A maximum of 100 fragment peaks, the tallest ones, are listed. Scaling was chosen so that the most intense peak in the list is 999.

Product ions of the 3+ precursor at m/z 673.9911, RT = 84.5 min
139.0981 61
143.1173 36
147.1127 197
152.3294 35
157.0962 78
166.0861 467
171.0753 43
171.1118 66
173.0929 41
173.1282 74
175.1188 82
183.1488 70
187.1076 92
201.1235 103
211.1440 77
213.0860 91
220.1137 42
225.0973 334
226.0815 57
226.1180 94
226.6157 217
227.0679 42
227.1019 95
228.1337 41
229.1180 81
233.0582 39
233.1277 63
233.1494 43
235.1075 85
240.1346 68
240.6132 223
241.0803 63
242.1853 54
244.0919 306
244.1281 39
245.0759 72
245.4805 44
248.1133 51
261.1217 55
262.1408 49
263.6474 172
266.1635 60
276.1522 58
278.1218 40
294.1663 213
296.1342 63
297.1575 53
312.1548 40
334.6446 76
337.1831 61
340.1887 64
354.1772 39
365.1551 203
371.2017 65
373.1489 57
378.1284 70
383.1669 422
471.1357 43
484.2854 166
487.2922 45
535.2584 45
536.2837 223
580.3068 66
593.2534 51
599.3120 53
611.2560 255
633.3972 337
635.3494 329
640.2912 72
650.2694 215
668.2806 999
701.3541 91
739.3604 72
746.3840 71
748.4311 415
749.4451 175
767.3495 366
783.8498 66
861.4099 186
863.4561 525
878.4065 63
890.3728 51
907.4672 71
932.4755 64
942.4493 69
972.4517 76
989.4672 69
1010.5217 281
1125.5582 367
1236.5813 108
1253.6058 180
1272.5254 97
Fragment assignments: internal GV 157.0962, y1 166.0861, internal DI-CO 201.1235, b2 225.0973, internal VQ 228.1337, internal DI 229.1180, b5²⁺ 240.6132, internal QD 244.0919, b3-H2O 278.1218, b3 296.1342, b7²⁺ 334.6446, b4-H2O 365.1551, internal VRD 371.2017, internal DFD 378.1284, b4 383.1669, internal DIVR 484.2854, y4 536.2837, b6-H2O 593.2534, b6 611.2560, y5 635.3494, b7-H2O 650.2694, b7 668.2806, y6 748.4311, b8 767.3495, y7 863.4561, b16²⁺ 878.4065, y8 1010.5217, y9 1125.5582, y10-NH3 1236.5813, y10 1253.6058, b12 1272.5254
Best candidate: HSASPMGVQDFDIVRDVF
How sure: 99%
Molecular formula: C89H134N24O28S
Monoisotopic mass: 2018.9520 Da
Error: -0.3 ppm
Matched intensity: 60%
Stretches of unproven order: H1-S2, R15-D16

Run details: Taxon: Homo sapiens. Conditions of this sample: clinical group: rheumatoid arthritis; material: CD8+ T cells; method: LC-MS/MS Q Exactive. MS2 fragmentation method: HCD.